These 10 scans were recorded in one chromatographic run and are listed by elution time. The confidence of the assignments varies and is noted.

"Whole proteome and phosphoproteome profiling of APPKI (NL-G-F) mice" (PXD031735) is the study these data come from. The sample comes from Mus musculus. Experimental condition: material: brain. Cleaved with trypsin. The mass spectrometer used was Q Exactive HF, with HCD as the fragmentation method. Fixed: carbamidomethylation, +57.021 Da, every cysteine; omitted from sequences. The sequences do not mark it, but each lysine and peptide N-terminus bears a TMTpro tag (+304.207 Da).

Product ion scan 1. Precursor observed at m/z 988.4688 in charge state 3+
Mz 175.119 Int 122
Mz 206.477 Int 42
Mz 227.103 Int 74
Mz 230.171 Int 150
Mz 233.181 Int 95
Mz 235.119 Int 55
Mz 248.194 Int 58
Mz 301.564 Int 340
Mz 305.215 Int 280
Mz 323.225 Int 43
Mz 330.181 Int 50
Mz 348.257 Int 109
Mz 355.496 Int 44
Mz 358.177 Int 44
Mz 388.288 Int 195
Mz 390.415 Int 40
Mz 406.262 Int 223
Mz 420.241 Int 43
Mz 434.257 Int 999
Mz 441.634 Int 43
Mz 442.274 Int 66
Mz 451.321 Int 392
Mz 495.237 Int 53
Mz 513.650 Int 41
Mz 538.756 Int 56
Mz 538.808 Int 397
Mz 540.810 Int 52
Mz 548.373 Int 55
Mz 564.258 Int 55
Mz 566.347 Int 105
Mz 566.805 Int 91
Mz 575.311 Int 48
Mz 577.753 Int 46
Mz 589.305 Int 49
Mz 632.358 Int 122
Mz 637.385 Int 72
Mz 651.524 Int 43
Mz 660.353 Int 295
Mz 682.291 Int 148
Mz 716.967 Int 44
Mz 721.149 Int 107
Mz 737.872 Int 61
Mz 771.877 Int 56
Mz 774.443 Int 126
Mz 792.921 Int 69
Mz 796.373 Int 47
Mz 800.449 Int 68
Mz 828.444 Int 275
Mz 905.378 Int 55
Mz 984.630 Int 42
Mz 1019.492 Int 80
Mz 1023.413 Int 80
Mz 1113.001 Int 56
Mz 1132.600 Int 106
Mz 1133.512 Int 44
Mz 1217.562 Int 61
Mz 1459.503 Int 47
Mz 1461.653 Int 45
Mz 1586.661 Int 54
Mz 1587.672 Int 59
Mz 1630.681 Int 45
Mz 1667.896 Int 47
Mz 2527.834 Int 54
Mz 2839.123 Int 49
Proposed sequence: EPEPAPPYHS[Phospho]PEDSRDHADK with an M+1 precursor
Reliability: 85%
Alternative assignments: other (15%)
Calculated mass: 2961.3791 Da | Bond coverage: 8 of 19 | Order taken from the database: P2-E3, P4-A5, P6-D13, S14-D16
Annotated peaks: internal PE at 227.10, whole tag at 305.22, internal PPY at 358.18, a(1) at 406.26, b(1) at 434.26, y(1) at 451.32, internal PPYH at 495.24, y(2) at 566.35, y(7)²⁺ at 566.81, a(3) at 632.36, y(3) at 637.39, b(3) at 660.35, y(11)-H3PO4²⁺ at 771.88, y(4) at 774.44, a(5) at 800.45, b(5) at 828.44, y(7) at 1132.60

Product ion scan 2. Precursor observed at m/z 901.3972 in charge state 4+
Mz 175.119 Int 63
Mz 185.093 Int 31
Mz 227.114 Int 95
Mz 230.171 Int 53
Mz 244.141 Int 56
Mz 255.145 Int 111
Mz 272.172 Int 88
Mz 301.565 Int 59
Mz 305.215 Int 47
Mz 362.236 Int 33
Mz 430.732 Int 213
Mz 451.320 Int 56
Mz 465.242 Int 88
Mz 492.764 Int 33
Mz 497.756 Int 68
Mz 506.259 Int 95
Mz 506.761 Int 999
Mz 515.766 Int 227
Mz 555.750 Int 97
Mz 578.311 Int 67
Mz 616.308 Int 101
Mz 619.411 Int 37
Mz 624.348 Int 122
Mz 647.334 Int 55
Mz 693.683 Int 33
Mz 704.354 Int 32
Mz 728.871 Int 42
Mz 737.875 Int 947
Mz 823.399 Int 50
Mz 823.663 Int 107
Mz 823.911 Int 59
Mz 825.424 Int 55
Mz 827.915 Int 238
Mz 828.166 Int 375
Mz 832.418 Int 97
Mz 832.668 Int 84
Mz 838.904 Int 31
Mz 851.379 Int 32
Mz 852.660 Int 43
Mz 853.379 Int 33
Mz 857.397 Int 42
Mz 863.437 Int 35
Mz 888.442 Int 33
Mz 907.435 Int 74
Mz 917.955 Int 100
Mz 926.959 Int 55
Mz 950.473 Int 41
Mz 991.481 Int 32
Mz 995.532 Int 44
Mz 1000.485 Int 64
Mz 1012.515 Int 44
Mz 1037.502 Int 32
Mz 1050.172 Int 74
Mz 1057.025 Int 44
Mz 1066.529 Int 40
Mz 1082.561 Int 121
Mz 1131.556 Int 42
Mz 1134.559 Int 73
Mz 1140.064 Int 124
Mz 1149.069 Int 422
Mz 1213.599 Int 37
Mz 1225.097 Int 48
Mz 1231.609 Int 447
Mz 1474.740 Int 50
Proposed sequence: GSES[Phospho]GRST[Phospho]PS[Phospho]LSVHSDSRPPSSTYQQAPR
Reliability: 45%
Alternative assignments: GSES[Phospho]GRS[Phospho]T[Phospho]PSLSVHSDSRPPSSTYQQAPR (25%); GSES[Phospho]GRS[Phospho]TPS[Phospho]LSVHSDSRPPSSTYQQAPR (15%); GSES[Phospho]GRST[Phospho]PSLS[Phospho]VHSDSRPPSSTYQQAPR (5%)
Annotated peaks (first sequence): y(1) at 175.12, internal PS at 185.09, internal RS at 244.14, y(2)-NH3 at 255.15, y(2) at 272.17, whole tag at 305.22, b(1) at 362.24, b(6)-H3PO4²⁺ at 430.73, b(3) at 578.31, y(11)²⁺ at 616.31, b(4)-H3PO4 at 647.33, b(5)-H3PO4 at 704.35, y(13)-H2O²⁺ at 728.87, y(13)²⁺ at 737.88, y(15)²⁺ at 838.90, y(22)³⁺ at 853.38, y(7) at 863.44, y(16)²⁺ at 907.44, y(8) at 950.47, y(18)-H2O²⁺ at 991.48, y(18)²⁺ at 1000.49, y(9) at 1037.50, y(19)²⁺ at 1057.03, y(10) at 1134.56, y(21)-H3PO4²⁺ at 1140.06, y(11)-H2O at 1213.60, y(11) at 1231.61, y(13) at 1474.74

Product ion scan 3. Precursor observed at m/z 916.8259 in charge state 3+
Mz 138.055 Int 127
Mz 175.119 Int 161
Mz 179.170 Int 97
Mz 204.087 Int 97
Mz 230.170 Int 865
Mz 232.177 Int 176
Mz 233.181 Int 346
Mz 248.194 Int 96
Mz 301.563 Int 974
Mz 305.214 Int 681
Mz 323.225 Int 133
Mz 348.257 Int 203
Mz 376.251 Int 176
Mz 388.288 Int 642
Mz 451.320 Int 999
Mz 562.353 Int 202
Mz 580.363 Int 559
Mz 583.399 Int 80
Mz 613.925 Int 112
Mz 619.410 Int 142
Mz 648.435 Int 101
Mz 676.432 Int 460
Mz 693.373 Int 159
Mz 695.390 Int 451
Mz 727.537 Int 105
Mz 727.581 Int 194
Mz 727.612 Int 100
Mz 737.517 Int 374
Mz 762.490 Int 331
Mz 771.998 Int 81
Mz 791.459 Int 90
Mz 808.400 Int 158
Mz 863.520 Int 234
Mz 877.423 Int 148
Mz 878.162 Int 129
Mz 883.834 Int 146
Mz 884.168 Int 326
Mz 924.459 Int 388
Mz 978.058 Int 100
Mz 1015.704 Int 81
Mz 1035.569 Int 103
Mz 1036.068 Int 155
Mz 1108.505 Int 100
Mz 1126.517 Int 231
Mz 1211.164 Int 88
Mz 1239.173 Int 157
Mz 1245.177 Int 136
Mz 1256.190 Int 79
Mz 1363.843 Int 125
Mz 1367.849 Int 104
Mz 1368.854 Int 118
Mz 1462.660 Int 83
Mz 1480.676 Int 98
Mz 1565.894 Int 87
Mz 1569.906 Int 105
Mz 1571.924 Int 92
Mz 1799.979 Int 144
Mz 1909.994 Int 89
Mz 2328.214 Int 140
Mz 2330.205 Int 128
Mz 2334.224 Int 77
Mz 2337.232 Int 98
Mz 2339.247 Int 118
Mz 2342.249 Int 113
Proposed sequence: KKGS[Phospho]LDSDNDDEK with an M+1 precursor
Reliability: 99%
Calculated mass: 2746.4532 Da | Bond coverage: 7 of 12 | Order taken from the database: K2-G3, S4-D6, S7-D8, N9-D10
Annotated peaks: whole tag at 305.21, y(1) at 451.32, y(2)-H2O at 562.35, y(2) at 580.36, b(3)²⁺ at 613.93, b(4)-H3PO4²⁺ at 648.44, y(3) at 695.39, b(1) at 737.52, b(6)-H3PO4²⁺ at 762.49, b(8)-H3PO4²⁺ at 863.52, precursor-H3PO4³⁺ at 883.83, precursor-H3PO4³⁺ isotope at 884.17, y(5) at 924.46, b(10)-H3PO4²⁺ at 978.06, b(11)-H3PO4²⁺ at 1035.57, b(11)-H3PO4²⁺ isotope at 1036.07, y(7)-H2O at 1108.51, y(7) at 1126.52, y(11)-H3PO4 at 1480.68

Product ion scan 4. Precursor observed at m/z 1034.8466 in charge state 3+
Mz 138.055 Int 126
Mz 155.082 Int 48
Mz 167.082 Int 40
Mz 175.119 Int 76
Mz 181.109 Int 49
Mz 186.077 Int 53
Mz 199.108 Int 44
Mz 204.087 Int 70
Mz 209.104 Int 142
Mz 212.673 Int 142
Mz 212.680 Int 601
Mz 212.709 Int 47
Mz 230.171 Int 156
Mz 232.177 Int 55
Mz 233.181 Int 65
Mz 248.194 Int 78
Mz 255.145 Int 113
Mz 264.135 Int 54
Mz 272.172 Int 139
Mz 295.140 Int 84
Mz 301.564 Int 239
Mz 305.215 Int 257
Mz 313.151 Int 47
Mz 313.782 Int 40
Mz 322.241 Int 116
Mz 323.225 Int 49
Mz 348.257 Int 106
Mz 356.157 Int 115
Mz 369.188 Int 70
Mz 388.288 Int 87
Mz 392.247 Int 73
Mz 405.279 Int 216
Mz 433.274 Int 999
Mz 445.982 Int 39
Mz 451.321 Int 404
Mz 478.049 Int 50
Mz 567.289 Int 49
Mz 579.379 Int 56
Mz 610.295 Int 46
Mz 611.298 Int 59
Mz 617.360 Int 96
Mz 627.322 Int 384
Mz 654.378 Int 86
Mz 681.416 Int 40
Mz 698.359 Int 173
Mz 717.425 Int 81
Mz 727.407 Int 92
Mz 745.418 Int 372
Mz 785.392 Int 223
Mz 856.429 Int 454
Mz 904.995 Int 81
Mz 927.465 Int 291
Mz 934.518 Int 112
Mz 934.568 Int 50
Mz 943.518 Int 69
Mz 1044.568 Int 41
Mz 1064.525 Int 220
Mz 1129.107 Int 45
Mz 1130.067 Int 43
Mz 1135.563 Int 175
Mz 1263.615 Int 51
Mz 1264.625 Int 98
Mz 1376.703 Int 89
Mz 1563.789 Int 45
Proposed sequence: QPSQPTTS[Phospho]QSLGQLQAHAASAPGSNPR with an M+2 precursor
Reliability: 65%
Alternative assignments: QPSQPTTSQS[Phospho]LGQLQAHAASAPGSNPR with an M+2 precursor (25%); QPSQPTT[Phospho]SQSLGQLQAHAASAPGSNPR with an M+2 precursor (5%)
Annotated peaks (first sequence): internal PG at 155.08, y(1) at 175.12, internal AH-CO at 181.11, internal PT at 199.11, internal AH at 209.10, y(2)-NH3 at 255.15, y(2) at 272.17, internal PSQ-H2O at 295.14, whole tag at 305.22, internal PSQ at 313.15, internal PGSN at 356.16, y(3)-NH3 at 369.19, a(1) at 405.28, b(1) at 433.27, y(6)-NH3 at 610.30, y(6)-NH3 isotope at 611.30, b(3) at 617.36, y(6) at 627.32, y(7) at 698.36, a(4) at 717.43, b(4)-H2O at 727.41, b(4) at 745.42, y(8) at 785.39, y(9) at 856.43, y(10) at 927.47, b(6) at 943.52, b(7) at 1044.57, y(11) at 1064.53, y(12) at 1135.56, y(13) at 1263.62, y(13) isotope at 1264.63, y(14) at 1376.70

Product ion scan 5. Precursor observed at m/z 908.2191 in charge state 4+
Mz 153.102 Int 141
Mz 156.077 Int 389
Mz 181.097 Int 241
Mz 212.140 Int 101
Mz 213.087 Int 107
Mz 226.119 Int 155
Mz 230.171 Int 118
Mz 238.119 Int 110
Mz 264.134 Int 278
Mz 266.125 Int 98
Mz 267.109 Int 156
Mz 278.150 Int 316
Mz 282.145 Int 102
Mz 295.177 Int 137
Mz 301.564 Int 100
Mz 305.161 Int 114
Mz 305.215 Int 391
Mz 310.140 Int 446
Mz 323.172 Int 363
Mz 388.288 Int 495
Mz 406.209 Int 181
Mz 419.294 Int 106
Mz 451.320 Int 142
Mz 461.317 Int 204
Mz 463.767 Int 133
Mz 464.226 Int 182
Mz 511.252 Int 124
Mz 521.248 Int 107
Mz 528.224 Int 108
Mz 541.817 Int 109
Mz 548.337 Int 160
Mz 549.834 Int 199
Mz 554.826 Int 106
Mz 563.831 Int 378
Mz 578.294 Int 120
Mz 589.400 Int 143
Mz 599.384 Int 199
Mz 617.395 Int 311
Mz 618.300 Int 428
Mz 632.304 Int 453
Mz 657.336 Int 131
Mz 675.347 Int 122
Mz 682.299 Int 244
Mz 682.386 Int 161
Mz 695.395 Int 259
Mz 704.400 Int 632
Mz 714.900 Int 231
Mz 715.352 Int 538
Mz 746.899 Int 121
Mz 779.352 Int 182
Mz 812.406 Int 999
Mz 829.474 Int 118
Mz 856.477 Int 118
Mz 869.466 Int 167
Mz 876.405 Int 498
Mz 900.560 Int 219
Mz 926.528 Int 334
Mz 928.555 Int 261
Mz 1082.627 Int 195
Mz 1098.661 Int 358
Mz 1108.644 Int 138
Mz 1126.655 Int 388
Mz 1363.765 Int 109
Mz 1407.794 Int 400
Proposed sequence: RPTTPAPTPTT[Phospho]PPQPPDPSKPPPGPM[Oxidation]QH with an M+1 precursor
Reliability: 75%
Alternative assignments: RPTTPAPTPT[Phospho]TPPQPPDPSKPPPGPM[Oxidation]QH with an M+1 precursor (15%)
Annotated peaks (first sequence): y(1) at 156.08, y(2)-H2O at 266.13, y(2)-NH3 at 267.11, whole tag at 305.22, internal PPD at 310.14, internal PPQ at 323.17, b(1) at 461.32, y(4)-CH4SO at 464.23, y(5)-CH4SO at 521.25, y(4) at 528.22, b(8)-H2O²⁺ at 554.83, b(8)²⁺ at 563.83, internal PSK-H2O at 599.38, internal PSK at 617.40, y(6)-CH4SO at 618.30, internal PPQPPD at 632.30, y(6) at 682.30, b(11)-H3PO4²⁺ at 704.40, y(11)-CH4SO²⁺ at 714.90, y(7)-CH4SO at 715.35, y(11)²⁺ at 746.90, y(7) at 779.35, y(8)-CH4SO at 812.41, internal PDPSK at 829.47, y(8) at 876.41, a(6) at 900.56, internal PPDPSK at 926.53, b(6) at 928.56, a(8) at 1098.66, b(8)-H2O at 1108.64, b(8) at 1126.66, b(11)-H3PO4 at 1407.79

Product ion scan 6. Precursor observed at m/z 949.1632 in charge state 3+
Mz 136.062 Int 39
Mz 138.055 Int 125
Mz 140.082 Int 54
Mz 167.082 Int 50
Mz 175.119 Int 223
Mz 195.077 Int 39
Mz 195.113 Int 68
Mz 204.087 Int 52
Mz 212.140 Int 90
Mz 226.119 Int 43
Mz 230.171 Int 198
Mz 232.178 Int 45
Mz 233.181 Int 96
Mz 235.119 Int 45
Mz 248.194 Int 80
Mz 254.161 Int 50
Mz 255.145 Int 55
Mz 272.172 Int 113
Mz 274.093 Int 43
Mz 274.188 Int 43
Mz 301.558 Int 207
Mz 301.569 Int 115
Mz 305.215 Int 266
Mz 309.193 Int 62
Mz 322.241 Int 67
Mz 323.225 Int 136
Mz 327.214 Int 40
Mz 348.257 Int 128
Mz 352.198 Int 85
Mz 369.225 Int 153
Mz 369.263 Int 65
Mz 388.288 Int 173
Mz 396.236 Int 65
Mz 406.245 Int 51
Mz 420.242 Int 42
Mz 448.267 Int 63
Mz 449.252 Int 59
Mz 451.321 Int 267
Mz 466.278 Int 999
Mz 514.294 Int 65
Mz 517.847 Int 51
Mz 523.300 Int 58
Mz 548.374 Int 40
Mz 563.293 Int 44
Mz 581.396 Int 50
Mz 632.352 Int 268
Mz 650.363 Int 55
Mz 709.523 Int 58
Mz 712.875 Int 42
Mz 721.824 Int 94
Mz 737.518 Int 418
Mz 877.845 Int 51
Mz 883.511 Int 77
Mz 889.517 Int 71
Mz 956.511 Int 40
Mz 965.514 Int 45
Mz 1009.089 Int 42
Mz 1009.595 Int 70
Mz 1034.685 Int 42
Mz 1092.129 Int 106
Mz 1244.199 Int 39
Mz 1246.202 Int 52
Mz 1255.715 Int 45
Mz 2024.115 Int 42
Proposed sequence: KPLSVSPSTDGLRS[Phospho]PS[Phospho]PPPR with an M+2 precursor
Reliability: 20%
Alternative assignments: KPLSVS[Phospho]PSTDGLRS[Phospho]PSPPPR with an M+2 precursor (20%); KPLSVSPS[Phospho]TDGLRS[Phospho]PSPPPR with an M+2 precursor (10%); KPLSVS[Phospho]PSTDGLRSPS[Phospho]PPPR with an M+2 precursor (10%); other (40%)
Annotated peaks (first sequence): y(1) at 175.12, internal PP at 195.11, y(2)-H2O at 254.16, y(2)-NH3 at 255.15, y(2) at 272.17, whole tag at 305.22, internal GLR at 327.21, y(3)-NH3 at 352.20, y(3) at 369.23, b(1)²⁺ at 369.26, y(4)-H2O at 448.27, y(4)-NH3 at 449.25, y(4) at 466.28, b(4)²⁺ at 517.85, y(6)-H3PO4 at 632.35, a(1) at 709.52, b(1) at 737.52, b(4) at 1034.69

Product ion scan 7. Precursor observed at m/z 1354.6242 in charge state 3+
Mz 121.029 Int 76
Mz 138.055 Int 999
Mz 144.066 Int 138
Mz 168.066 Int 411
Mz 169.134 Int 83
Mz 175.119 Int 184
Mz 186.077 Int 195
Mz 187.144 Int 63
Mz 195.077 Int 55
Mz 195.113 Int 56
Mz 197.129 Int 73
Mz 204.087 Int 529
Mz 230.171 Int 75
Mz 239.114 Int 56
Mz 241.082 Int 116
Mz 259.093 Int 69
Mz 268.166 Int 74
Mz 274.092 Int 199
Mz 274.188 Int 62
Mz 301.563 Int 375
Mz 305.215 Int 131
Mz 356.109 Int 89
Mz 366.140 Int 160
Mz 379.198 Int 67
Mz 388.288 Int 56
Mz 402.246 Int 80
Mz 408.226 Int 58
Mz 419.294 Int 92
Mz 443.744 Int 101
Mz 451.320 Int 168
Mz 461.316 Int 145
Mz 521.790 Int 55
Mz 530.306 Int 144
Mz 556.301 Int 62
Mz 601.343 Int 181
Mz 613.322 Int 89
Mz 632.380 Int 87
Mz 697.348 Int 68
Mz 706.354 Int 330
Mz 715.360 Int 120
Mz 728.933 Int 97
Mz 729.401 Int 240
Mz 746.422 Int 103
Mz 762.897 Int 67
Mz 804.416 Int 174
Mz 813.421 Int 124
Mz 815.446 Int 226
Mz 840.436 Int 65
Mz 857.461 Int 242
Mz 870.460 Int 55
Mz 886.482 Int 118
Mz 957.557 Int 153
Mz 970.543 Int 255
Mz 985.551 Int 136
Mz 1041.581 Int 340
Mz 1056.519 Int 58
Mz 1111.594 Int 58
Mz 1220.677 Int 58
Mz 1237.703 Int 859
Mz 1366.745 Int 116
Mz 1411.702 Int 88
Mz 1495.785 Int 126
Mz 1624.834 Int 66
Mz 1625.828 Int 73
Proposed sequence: RGNNS[Phospho]AVGSNADLT[Phospho]IEEDEEEEPVALQQAQQVR with an M+1 precursor
Reliability: 98%
Calculated mass: 4059.8384 Da | Bond coverage: 16 of 32 | Order taken from the database: G2-N3, S5-E19, P23-V24
Annotated peaks: internal PV-CO at 169.13, y(1) at 175.12, internal PV at 197.13, internal EE-H2O at 241.08, internal EE at 259.09, internal PVA at 268.17, y(2) at 274.19, whole tag at 305.22, y(3) at 402.25, b(5)-H3PO4²⁺ at 408.23, b(6)-H3PO4²⁺ at 443.74, b(1) at 461.32, b(8)-H3PO4²⁺ at 521.79, y(4) at 530.31, y(5) at 601.34, b(3) at 632.38, b(12)-H3PO4²⁺ at 715.36, y(6) at 729.40, b(4) at 746.42, b(5)-H3PO4 at 815.45, y(7)-NH3 at 840.44, y(7) at 857.46, b(6)-H3PO4 at 886.48, y(8) at 970.54, b(7)-H3PO4 at 985.55, y(9) at 1041.58, y(11)-NH3 at 1220.68, y(11) at 1237.70, y(12) at 1366.75, y(13) at 1495.79, y(14) at 1624.83, y(14) isotope at 1625.83

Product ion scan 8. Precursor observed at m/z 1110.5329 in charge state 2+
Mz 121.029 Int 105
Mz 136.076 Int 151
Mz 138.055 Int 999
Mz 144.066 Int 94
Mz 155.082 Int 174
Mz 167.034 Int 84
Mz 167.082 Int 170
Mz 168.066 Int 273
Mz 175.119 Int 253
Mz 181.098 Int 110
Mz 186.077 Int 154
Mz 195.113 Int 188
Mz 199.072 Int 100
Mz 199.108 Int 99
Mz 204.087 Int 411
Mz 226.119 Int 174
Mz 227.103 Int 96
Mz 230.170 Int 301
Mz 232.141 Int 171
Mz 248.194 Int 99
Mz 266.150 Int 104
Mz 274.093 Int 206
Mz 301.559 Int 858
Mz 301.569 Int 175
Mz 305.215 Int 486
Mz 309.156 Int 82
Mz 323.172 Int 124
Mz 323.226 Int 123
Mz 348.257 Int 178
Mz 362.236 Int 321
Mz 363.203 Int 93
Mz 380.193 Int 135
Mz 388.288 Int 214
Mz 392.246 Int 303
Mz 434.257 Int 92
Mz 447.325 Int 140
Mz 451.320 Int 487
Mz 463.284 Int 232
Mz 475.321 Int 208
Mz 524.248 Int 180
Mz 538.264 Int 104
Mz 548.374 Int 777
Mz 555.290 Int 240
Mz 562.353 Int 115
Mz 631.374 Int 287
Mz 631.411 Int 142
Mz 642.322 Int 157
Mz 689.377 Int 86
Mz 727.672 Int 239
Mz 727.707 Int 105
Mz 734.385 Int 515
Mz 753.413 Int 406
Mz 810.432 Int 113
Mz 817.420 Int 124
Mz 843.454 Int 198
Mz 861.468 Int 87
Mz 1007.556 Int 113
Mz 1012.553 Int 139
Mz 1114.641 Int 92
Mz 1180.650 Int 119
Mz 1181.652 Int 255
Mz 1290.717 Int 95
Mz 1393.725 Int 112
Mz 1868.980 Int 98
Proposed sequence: SAVS[Phospho]PDLHIT[Phospho]PIYEGR with an M+1 precursor
Reliability: 98%
Calculated mass: 2218.0397 Da | Bond coverage: 7 of 15 | Order taken from the database: S4-T10, P11-I12, Y13-E14
Annotated peaks: Imm-Y at 136.08, y(1) at 175.12, y(2) at 232.14, whole tag at 305.22, b(1) at 392.25, b(2) at 463.28, y(4) at 524.25, b(3) at 562.35, b(4)-H3PO4 at 631.37, y(6) at 734.39, y(7)-H3PO4 at 817.42, b(6)-H3PO4 at 843.45, y(10)-H3PO4 at 1180.65, y(10)-H3PO4 isotope at 1181.65

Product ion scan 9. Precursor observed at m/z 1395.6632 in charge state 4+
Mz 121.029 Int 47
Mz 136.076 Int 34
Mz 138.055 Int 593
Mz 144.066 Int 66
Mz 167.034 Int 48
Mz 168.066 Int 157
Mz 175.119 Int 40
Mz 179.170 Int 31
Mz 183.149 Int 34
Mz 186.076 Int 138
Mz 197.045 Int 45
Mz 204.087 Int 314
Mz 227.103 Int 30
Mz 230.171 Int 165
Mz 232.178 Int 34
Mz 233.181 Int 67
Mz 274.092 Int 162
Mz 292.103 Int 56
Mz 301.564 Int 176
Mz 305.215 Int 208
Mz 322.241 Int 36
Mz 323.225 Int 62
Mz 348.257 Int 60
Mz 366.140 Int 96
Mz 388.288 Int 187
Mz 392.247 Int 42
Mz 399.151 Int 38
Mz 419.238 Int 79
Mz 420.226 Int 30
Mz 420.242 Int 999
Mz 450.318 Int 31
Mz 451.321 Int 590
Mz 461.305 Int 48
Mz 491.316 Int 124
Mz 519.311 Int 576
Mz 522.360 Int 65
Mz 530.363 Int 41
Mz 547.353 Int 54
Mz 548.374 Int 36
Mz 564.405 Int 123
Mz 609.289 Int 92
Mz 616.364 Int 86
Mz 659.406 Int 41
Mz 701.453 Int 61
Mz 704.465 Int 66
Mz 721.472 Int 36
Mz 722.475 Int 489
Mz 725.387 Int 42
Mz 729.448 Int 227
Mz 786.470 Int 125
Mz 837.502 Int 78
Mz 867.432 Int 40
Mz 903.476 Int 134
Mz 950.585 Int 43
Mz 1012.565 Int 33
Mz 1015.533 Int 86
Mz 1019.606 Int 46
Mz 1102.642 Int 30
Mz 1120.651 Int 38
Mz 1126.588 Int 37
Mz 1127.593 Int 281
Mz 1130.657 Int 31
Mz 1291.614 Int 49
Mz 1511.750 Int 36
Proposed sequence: DVPLGPEDPKEEDGSFDYS[Phospho]DEDNKPLQGS[Phospho]QTS[Phospho]LDGTIK
Reliability: 15%
Alternative assignments: DVPLGPEDPKEEDGS[Phospho]FDYS[Phospho]DEDNKPLQGSQTS[Phospho]LDGTIK (15%); DVPLGPEDPKEEDGS[Phospho]FDYSDEDNKPLQGS[Phospho]QTS[Phospho]LDGTIK (15%); DVPLGPEDPKEEDGSFDY[Phospho]S[Phospho]DEDNKPLQGSQTS[Phospho]LDGTIK (10%); other (45%)
Annotated peaks (first sequence): Imm-Y at 136.08, internal PE at 227.10, whole tag at 305.22, a(1) at 392.25, internal GPED at 399.15, b(1) at 420.24, y(1) at 451.32, a(2) at 491.32, b(2) at 519.31, internal PK at 530.36, internal NK at 547.35, y(2) at 564.41, internal PLGPED at 609.29, b(3) at 616.36, internal PKE at 659.41, a(4) at 701.45, y(4)-H2O at 704.47, y(4) at 722.48, b(4) at 729.45, b(5) at 786.47, y(5) at 837.50, internal PKEED at 903.48, y(6) at 950.59, b(7) at 1012.57, b(13)²⁺ at 1015.53, y(7)-H3PO4 at 1019.61, y(8)-H3PO4 at 1120.65, b(8) at 1127.59

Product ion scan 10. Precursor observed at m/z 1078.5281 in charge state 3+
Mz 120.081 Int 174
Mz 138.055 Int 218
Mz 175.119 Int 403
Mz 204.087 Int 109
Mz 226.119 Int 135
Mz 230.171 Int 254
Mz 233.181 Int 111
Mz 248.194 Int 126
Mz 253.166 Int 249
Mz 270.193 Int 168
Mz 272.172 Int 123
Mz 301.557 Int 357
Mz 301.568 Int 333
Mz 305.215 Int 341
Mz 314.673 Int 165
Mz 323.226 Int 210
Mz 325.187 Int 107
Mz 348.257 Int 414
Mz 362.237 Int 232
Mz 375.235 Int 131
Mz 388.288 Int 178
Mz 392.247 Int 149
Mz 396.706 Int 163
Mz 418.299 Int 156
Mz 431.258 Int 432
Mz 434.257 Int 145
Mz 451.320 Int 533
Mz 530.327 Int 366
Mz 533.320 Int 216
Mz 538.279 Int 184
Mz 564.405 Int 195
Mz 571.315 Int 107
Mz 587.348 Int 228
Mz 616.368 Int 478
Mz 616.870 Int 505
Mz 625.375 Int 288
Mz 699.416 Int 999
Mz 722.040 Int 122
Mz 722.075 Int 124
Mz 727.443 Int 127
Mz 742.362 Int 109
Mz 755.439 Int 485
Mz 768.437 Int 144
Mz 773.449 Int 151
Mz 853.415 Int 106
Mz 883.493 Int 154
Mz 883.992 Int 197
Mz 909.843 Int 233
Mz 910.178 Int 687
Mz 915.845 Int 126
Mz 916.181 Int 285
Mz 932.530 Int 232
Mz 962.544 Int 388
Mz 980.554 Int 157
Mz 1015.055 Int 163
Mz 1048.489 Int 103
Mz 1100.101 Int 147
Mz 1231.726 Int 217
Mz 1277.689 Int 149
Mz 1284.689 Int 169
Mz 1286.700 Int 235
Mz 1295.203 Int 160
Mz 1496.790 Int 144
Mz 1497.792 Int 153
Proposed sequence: EHGY[Phospho]LGNLSAVASTEGTIEETLNEASR with an M+1 precursor
Reliability: 10%
Alternative assignments: EHGYLGNLS[Phospho]AVASTEGTIEETLNEASR with an M+1 precursor (10%); EHGYLGNLSAVASTEGT[Phospho]IEETLNEASR with an M+1 precursor (10%); other (70%)
Annotated peaks (first sequence): y(1) at 175.12, whole tag at 305.22, b(3)²⁺ at 314.67, b(1) at 434.26, b(2) at 571.32, y(9) at 1048.49